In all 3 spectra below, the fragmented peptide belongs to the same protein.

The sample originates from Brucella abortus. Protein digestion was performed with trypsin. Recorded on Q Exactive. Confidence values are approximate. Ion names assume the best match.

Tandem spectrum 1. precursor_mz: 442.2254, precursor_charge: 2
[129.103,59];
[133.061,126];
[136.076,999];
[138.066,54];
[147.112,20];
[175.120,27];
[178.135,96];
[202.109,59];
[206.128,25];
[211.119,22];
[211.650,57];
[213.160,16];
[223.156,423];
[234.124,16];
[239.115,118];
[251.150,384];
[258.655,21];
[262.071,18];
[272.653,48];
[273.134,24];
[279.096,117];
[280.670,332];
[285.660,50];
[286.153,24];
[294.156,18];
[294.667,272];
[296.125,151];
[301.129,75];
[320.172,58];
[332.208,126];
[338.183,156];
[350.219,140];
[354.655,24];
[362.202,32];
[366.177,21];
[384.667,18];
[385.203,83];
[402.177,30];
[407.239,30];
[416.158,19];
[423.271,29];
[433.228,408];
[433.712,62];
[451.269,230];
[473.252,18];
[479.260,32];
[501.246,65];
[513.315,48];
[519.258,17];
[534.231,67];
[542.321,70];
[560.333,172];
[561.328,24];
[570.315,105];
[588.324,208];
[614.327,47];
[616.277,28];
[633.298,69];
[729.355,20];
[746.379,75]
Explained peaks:
133.061 → y1+
136.076 → imm(Y)
211.119 → internal-TH-CO
213.160 → internal-LV
223.156 → a2+
239.115 → internal-TH
251.150 → b2+
273.134 → internal-HY-CO
279.096 → y2-NH3+
285.660 → b5-H2O++
294.667 → b5++
296.125 → y2+
301.129 → internal-HY
320.172 → internal-VTH-H2O
332.208 → b3-H2O+
338.183 → internal-VTH
350.219 → b3+
402.177 → internal-THY
416.158 → y3-NH3+
423.271 → a4+
433.712 → precursor-NH3++
451.269 → b4+
501.246 → internal-VTHY
534.231 → y4+
560.333 → a5+
570.315 → b5-H2O+
588.324 → b5+
616.277 → y5-NH3+
633.298 → y5+
729.355 → y6-NH3+
746.379 → y6+
Candidate peptides:
* HLVTHYN, confident, 99%

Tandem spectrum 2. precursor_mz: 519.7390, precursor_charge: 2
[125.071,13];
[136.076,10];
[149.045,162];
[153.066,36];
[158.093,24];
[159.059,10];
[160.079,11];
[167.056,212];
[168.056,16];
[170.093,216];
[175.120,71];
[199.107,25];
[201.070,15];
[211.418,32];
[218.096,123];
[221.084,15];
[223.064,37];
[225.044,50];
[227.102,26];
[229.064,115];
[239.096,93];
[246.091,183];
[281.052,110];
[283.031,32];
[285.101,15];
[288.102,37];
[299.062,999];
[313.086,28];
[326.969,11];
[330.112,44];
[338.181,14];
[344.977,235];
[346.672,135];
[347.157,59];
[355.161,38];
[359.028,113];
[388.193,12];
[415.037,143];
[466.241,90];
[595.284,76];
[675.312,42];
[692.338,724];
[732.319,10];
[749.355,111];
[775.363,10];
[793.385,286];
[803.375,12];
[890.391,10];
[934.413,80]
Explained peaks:
136.076 → imm(Y)
158.093 → y1-NH3+
175.120 → y1+
218.096 → a2+
229.064 → b2-NH3+
246.091 → b2+
330.112 → b3-NH3+
338.181 → y2+
346.672 → y5++
355.161 → internal-PEQ
388.193 → y6-H2O++
466.241 → y3+
595.284 → y4+
675.312 → y5-NH3+
692.338 → y5+
793.385 → y6+
Candidate peptides:
* NMTPEQYR, confident, 99%

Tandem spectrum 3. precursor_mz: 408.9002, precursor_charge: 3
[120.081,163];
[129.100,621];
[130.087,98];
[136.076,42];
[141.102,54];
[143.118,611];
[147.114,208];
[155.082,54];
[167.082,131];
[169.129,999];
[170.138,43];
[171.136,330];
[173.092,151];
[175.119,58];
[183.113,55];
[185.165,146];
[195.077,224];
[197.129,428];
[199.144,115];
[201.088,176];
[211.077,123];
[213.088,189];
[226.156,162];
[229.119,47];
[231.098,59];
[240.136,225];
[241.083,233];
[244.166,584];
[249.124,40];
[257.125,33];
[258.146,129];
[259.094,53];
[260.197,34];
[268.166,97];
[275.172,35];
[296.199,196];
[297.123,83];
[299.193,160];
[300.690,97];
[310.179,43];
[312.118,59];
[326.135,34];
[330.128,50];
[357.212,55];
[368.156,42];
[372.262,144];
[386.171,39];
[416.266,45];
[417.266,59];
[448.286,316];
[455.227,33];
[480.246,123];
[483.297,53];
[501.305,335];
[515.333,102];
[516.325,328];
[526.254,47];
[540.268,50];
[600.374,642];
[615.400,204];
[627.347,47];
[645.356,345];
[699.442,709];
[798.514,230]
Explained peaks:
130.087 → y1-NH3+
147.114 → y1+
226.156 → y2-H2O+
231.098 → a2+
241.083 → b2-H2O+
244.166 → y2+
259.094 → b2+
268.166 → internal-APV
296.199 → internal-PVV
299.193 → y8+++
300.690 → y5++
312.118 → b3-H2O+
330.128 → b3+
357.212 → internal-VEK
372.262 → y3+
448.286 → y8++
483.297 → y4-H2O+
501.305 → y4+
526.254 → b5+
600.374 → y5+
699.442 → y6+
798.514 → y7+
Candidate peptides:
* EEAPVVVEKPK, confident, 99%

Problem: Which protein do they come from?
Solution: Transcriptional regulator (BruAb1_0591, Q57EG5).

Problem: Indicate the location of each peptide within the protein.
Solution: EEAPVVVEKPK (54-64), HLVTHYN (93-99), NMTPEQYR (99-106).

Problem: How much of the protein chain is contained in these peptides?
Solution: 25 of 142 residues (18%).